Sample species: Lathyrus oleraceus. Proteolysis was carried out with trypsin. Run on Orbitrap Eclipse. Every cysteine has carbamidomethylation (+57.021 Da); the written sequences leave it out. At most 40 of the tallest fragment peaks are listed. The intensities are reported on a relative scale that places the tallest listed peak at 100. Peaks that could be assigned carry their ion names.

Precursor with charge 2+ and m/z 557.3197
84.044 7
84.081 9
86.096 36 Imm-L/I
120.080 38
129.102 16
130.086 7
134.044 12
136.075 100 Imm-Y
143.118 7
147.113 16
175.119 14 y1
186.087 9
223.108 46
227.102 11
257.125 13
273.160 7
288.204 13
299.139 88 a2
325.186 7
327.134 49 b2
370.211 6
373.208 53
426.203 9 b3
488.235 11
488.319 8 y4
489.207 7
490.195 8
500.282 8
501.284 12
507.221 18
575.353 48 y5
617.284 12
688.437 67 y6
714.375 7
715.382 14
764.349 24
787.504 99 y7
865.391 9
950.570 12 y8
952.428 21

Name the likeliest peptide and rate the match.
YYVLSVLTR 0.99
Apparently also in the isolation window: SYANALVSTFEDPEK, charge 3, m/z 557.60; its peaks: 147.113 -> y1; 373.208 -> y3; 488.235 -> y4; 507.221 -> b5; 764.349 -> y6; 865.391 -> y7; 952.428 -> y8